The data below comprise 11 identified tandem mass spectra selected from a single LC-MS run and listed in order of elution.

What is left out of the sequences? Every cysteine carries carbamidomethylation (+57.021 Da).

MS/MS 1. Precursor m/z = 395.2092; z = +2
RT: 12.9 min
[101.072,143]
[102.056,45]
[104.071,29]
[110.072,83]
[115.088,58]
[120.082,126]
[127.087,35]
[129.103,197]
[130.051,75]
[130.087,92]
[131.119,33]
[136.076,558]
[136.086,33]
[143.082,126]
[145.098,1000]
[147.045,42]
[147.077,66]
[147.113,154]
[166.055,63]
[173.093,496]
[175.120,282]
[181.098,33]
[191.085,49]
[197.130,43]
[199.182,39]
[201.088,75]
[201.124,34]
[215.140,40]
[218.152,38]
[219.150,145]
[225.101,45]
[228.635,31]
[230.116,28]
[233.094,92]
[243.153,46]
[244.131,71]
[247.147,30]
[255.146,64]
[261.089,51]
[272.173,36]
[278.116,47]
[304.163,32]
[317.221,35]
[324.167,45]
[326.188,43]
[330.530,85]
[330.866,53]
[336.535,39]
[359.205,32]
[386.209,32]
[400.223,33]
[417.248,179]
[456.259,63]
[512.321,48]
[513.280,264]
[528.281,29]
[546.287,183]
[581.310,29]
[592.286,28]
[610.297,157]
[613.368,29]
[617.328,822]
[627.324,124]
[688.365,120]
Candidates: {"TAAELER": 0.99}
PTMs: none; Calculated mass: 788.4028 Da; Mass error: +1.3 ppm; Explained intensity: 49%; From protein: Uncharacterized protein (AXG93_3384s1200, A0A176WHL7); Order taken from the database: none
Peaks accounted for: 175.120: y1, 304.163: y2, 417.248: y3, 546.287: y4, 617.328: y5, 688.365: y6, 173.093: b2, 244.131: b3, 400.223: y3-NH3, 528.281: y4-H2O, 145.098: a2, 386.209: prec-H2O 2+, 115.088: int. AA-CO, 143.082: int. AA, 201.088: int. AE, 102.056: imm. E

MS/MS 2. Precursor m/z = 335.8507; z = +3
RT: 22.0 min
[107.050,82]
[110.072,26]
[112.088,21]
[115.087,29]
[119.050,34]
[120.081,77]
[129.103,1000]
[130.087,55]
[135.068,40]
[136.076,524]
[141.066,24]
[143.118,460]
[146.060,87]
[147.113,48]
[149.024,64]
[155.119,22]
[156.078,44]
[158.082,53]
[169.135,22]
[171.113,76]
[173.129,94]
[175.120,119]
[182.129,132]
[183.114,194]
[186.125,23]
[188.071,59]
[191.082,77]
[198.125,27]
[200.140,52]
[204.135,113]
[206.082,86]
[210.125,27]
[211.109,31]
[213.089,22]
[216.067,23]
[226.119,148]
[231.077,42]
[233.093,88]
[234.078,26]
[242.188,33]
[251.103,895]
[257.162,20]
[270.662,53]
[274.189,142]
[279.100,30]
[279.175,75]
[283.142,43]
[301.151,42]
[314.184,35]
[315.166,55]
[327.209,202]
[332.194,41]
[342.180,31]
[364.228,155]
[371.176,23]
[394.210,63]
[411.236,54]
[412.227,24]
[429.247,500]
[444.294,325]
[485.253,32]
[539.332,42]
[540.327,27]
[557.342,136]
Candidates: {"DYGLKPQGK": 0.99}
PTMs: none; Calculated mass: 1004.5291 Da; Mass error: +1.2 ppm; Explained intensity: 63%; From protein: J domain-containing protein (AXG93_2189s1230, A0A176WQV3); Order taken from the database: D1-Y2, G3-L4
Peaks accounted for: 147.113: y1, 204.135: y2, 332.194: y3, 429.247: y4, 557.342: y5, 279.175: y5 2+, 364.228: y7 2+, 279.100: b2, 129.103: y1-H2O, 130.087: y1-NH3, 186.125: y2-H2O, 314.184: y3-H2O, 315.166: y3-NH3, 411.236: y4-H2O, 270.662: y5-NH3 2+, 251.103: a2, 143.118: int. GL-CO, 171.113: int. GL, 198.125: int. PQ-CO, 226.119: int. PQ, 242.188: int. LK, 283.142: int. PQG, 136.076: imm. Y

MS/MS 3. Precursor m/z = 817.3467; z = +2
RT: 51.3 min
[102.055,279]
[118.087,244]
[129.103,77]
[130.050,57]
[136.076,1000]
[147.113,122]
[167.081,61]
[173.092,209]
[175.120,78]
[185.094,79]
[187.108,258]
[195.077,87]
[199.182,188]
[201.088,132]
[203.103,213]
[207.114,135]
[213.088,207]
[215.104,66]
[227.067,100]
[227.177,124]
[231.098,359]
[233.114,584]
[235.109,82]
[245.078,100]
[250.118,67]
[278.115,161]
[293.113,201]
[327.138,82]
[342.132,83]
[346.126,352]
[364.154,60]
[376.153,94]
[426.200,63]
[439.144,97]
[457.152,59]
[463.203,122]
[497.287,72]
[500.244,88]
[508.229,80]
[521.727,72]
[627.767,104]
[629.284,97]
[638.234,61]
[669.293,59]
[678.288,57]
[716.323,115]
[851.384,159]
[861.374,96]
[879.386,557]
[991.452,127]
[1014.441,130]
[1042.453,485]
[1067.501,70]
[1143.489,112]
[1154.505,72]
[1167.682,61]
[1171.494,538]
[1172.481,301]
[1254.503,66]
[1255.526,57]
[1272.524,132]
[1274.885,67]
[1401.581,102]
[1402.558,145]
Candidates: {"LDRDESYYETEDV": 0.99}
PTMs: none; Calculated mass: 1632.6791 Da; Mass error: -0.2 ppm; Explained intensity: 62%; From protein: Uncharacterized protein (MARPO_0008s0059, A0A2R6XMF2); Order taken from the database: L1-D4
Peaks accounted for: 118.087: y1, 233.114: y2, 463.203: y4, 500.244: b4, 629.284: b5, 716.323: b6, 879.386: b7, 1042.453: b8, 521.727: b8 2+, 1171.494: b9, 1272.524: b10, 1401.581: b11, 215.104: y2-H2O, 861.374: b7-H2O, 1255.526: b10-NH3, 627.767: b10-H2O 2+, 851.384: a7, 203.103: int. ET-CO, 213.088: int. ET-H2O, 227.067: int. DE-H2O, 231.098: int. ET, 245.078: int. DE, 293.113: int. YE, 346.126: int. TED, 102.055: imm. E, 136.076: imm. Y

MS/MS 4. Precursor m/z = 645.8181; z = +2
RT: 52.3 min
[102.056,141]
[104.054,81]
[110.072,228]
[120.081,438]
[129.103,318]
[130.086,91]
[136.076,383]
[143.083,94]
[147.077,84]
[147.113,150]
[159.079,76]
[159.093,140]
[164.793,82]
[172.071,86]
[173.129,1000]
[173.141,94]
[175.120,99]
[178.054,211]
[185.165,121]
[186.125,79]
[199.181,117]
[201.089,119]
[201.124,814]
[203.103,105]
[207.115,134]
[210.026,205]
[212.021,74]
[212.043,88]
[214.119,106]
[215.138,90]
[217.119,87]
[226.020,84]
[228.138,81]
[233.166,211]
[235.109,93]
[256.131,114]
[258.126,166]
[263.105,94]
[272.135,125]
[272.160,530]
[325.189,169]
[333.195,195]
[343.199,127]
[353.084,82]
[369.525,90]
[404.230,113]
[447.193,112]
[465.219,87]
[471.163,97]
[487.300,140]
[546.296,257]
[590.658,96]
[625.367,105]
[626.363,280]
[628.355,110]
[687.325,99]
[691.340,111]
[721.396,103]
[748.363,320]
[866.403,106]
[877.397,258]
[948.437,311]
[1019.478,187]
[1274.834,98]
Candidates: {"SLAAAEGSAEAWK": 0.99}
PTMs: none; Calculated mass: 1289.6252 Da; Mass error: -2.7 ppm; Explained intensity: 50%; Order taken from the database: S1-L2, A9-E10
Peaks accounted for: 147.113: y1, 333.195: y2, 404.230: y3, 691.340: y6, 748.363: y7, 877.397: y8, 948.437: y9, 1019.478: y10, 201.124: b2, 272.160: b3, 343.199: b4, 687.325: b8, 129.103: y1-H2O, 130.086: y1-NH3, 325.189: b4-H2O, 173.129: a2, 143.083: int. AA, 201.089: int. AE, 214.119: int. AAA, 258.126: int. AW, 102.056: imm. E, 159.093: imm. W

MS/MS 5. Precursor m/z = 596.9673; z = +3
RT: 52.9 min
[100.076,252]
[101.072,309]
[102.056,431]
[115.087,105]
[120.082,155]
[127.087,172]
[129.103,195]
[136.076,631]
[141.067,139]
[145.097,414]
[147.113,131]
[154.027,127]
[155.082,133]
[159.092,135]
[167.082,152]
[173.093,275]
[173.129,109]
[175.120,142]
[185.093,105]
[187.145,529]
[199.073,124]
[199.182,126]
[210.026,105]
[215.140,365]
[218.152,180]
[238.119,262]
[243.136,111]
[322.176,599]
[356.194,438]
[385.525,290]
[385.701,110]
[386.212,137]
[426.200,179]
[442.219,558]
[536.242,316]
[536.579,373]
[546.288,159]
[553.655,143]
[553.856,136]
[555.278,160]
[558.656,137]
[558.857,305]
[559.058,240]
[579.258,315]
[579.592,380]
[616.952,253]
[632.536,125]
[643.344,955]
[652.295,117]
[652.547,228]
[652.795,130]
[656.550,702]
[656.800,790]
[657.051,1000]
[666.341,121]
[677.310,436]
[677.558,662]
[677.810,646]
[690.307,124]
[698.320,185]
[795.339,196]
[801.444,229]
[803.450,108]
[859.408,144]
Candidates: {"TLLETETAASEPGAAEAK": 0.90}
PTMs: none; Calculated mass: 1787.8789 Da; Mass error: +0.7 ppm; Explained intensity: 20%; Order taken from the database: T1-L2, L3-E11, G13-E16
Peaks accounted for: 147.113: y1, 218.152: y2, 546.288: y6, 643.344: y7, 322.176: y7 2+, 215.140: b2, 129.103: y1-H2O, 187.145: a2, 102.056: imm. E

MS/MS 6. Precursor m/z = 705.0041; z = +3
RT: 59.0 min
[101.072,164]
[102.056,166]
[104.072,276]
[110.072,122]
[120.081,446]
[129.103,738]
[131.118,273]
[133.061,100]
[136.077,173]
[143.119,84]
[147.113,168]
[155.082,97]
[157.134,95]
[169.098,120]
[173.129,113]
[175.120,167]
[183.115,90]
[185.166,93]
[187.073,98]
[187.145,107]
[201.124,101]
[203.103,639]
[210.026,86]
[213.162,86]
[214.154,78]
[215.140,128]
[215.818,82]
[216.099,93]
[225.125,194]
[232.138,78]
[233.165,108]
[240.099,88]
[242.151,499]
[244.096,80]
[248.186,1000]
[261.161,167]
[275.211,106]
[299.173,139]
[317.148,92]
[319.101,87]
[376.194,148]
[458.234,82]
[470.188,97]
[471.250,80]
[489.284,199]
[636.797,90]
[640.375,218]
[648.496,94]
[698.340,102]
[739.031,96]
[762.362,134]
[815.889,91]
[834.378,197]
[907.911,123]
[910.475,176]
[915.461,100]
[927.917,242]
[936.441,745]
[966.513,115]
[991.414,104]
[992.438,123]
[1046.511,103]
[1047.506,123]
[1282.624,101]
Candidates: {"IQGFGSTNFDMPREEEKK": 0.90}
PTMs: none; Calculated mass: 2111.9946 Da; Mass error: -2.0 ppm; Explained intensity: 39%; From protein: VHS domain-containing protein (AXG93_3005s1230, A0A176WLE0); Order taken from the database: I1-Q2, G5-S6, T7-D10, M11-E16
Peaks accounted for: 147.113: y1, 275.211: y2, 1046.511: y8, 762.362: y12 2+, 834.378: y14 2+, 907.911: y15 2+, 936.441: y16 2+, 242.151: b2, 299.173: b3, 129.103: y1-H2O, 927.917: y16-NH3 2+, 225.125: b2-NH3, 214.154: a2, 101.072: imm. Q, 102.056: imm. E, 120.081: imm. F, 1047.506: y8 iso1

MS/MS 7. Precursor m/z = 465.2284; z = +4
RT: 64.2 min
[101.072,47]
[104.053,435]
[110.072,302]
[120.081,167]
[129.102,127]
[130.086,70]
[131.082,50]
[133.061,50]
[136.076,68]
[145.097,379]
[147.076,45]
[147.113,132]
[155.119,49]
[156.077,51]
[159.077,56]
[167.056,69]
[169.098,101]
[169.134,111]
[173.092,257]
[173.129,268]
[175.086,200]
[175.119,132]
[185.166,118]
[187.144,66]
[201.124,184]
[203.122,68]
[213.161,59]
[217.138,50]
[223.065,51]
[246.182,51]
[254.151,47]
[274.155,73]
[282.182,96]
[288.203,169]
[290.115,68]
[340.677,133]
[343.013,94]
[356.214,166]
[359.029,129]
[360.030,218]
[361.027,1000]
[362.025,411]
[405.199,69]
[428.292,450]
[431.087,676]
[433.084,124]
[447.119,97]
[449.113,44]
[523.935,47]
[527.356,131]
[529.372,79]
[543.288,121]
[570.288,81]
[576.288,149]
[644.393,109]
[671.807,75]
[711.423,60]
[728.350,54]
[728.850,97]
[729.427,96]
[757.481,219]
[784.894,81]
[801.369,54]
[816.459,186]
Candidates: {"MGTLIDRFDEHDGPVR": 0.99}
PTMs: none; Calculated mass: 1856.8839 Da; Mass error: +0.3 ppm; Explained intensity: 19%; Order taken from the database: G2-T3, D6-D9, D12-V15
Peaks accounted for: 175.119: y1, 543.288: y5, 340.677: y6 2+, 405.199: y7 2+, 671.807: y11 2+, 728.350: y12 2+, 784.894: y13 2+, 576.288: y15 3+, 290.115: b3, 104.053: imm. M, 110.072: imm. H, 120.081: imm. F

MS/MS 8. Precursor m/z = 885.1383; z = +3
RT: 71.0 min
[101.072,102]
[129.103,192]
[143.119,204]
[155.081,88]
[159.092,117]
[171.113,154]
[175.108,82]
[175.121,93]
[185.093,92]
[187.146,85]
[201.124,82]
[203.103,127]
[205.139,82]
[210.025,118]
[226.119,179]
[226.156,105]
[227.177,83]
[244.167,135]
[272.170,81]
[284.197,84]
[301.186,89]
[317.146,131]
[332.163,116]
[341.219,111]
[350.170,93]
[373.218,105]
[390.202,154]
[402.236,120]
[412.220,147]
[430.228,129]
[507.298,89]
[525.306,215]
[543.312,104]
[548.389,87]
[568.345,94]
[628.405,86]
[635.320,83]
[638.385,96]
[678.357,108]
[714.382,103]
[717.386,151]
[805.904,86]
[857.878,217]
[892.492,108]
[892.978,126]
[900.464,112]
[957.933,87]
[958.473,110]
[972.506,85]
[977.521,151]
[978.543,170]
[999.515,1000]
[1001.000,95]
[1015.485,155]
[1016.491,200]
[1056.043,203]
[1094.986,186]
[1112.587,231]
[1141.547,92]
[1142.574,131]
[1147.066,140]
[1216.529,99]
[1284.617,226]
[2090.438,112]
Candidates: {"TTGGILLPTTAQSKPQGGEVVEVGEGK": 0.90}
PTMs: none; Calculated mass: 2652.3970 Da; Mass error: -1.5 ppm; Explained intensity: 42%; From protein: 20 kDa chaperonin, chloroplastic (AXG93_1040s1240, A0A176VF36); Order taken from the database: P8-T9, T10-V20, V21-V23, G24-K27
Peaks accounted for: 390.202: y4, 717.386: y7, 900.464: y18 2+, 999.515: y20 2+, 1056.043: y21 2+, 1112.587: y22 2+, 203.103: b2, 317.146: b4, 430.228: b5, 543.312: b6, 129.103: y1-H2O, 805.904: y16-NH3 2+, 185.093: b2-H2O, 412.220: b5-H2O, 525.306: b6-H2O, 638.385: b7-H2O, 175.108: a2, 402.236: a5, 284.197: int. GIL, 341.219: int. GGIL, 101.072: imm. Q

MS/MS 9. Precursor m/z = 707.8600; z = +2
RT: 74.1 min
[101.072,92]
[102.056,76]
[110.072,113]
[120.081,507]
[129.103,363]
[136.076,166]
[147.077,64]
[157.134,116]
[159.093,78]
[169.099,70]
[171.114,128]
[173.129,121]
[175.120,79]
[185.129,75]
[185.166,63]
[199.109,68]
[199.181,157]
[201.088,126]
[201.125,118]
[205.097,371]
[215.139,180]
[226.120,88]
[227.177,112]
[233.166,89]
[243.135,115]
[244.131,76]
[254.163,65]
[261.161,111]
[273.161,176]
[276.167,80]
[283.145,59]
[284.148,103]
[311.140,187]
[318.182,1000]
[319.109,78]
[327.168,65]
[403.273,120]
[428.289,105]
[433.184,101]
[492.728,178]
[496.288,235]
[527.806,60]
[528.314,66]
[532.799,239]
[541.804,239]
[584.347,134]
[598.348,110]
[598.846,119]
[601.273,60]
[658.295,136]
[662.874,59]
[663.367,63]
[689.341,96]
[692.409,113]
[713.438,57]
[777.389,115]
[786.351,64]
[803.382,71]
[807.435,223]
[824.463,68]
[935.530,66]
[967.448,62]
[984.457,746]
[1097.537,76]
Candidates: {"FGLLPTQGPAHNY": 0.99}
PTMs: none; Calculated mass: 1413.7041 Da; Mass error: +1.0 ppm; Explained intensity: 41%; From protein: Nucleolar protein 10 (MARPO_0081s0079, A0A2R6WKJ1); Order taken from the database: F1-G2, P9-A10, H11-Y13
Peaks accounted for: 433.184: y3, 601.273: y5, 658.295: y6, 786.351: y7, 984.457: y9, 492.728: y9 2+, 1097.537: y10, 205.097: b2, 318.182: b3, 528.314: b5, 226.120: int. GPA, 327.168: int. PTQ, 101.072: imm. Q, 110.072: imm. H, 120.081: imm. F, 136.076: imm. Y

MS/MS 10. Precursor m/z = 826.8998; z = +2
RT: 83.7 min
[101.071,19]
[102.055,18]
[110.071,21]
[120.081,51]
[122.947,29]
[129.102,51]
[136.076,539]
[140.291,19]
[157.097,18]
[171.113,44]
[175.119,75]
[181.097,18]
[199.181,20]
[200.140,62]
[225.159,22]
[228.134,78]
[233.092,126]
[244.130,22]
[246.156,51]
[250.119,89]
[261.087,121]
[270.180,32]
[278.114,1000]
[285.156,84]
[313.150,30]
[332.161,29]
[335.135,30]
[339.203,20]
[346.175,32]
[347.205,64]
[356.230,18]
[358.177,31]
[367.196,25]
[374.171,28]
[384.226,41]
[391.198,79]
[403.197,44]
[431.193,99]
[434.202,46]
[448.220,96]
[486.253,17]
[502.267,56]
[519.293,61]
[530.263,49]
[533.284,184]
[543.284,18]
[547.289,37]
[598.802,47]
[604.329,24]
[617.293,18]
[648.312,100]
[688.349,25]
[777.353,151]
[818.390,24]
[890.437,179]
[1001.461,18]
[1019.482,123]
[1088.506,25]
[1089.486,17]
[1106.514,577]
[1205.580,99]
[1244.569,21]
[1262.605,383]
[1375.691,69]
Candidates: {"YNIGVSELEDWTAR": 0.99}
PTMs: none; Calculated mass: 1651.7842 Da; Mass error: +0.5 ppm; Explained intensity: 85%; From protein: 40S ribosomal protein S15a (AXG93_209s1160, A0A176W5G8); Order taken from the database: Y1-N2
Peaks accounted for: 175.119: y1, 246.156: y2, 347.205: y3, 533.284: y4, 648.312: y5, 777.353: y6, 890.437: y7, 1019.482: y8, 1106.514: y9, 1205.580: y10, 1262.605: y11, 1375.691: y12, 688.349: y12 2+, 278.114: b2, 391.198: b3, 448.220: b4, 547.289: b5, 1088.506: y9-H2O, 1089.486: y9-NH3, 261.087: b2-NH3, 374.171: b3-NH3, 431.193: b4-NH3, 530.263: b5-NH3, 617.293: b6-NH3, 250.119: a2, 519.293: a5, 818.390: prec-NH3 2+, 129.102: int. GV-CO, 157.097: int. GV, 171.113: int. IG, 200.140: int. NI-CO, 228.134: int. NI, 244.130: int. GVS, 270.180: int. IGV, 285.156: int. NIG, 384.226: int. NIGV, 102.055: imm. E, 136.076: imm. Y

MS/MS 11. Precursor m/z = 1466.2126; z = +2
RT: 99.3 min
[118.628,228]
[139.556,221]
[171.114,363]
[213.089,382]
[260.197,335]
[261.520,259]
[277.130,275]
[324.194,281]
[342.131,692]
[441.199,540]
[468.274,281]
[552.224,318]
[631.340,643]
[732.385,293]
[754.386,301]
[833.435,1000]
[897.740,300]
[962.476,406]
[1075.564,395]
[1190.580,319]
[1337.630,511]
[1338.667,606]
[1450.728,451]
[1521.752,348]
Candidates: {"GLEPDEVEENVAQALFDLETTNQELK": 0.90}
PTMs: none; Calculated mass: 2930.4033 Da; Mass error: +2.5 ppm; Explained intensity: 59%; Order taken from the database: G1-L2, E3-Q13, L15-F16, N22-E24, L25-K26
Peaks accounted for: 260.197: y2, 631.340: y5, 732.385: y6, 833.435: y7, 962.476: y8, 1075.564: y9, 1190.580: y10, 1450.728: y12, 1521.752: y13, 171.114: b2, 342.131: int. EPD, 441.199: int. PDEV

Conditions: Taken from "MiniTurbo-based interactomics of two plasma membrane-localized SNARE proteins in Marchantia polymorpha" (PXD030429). The origin of the sample is Marchantia polymorpha. Digestion protease: trypsin. Instrument used: Q Exactive. Fragmentation used: HCD.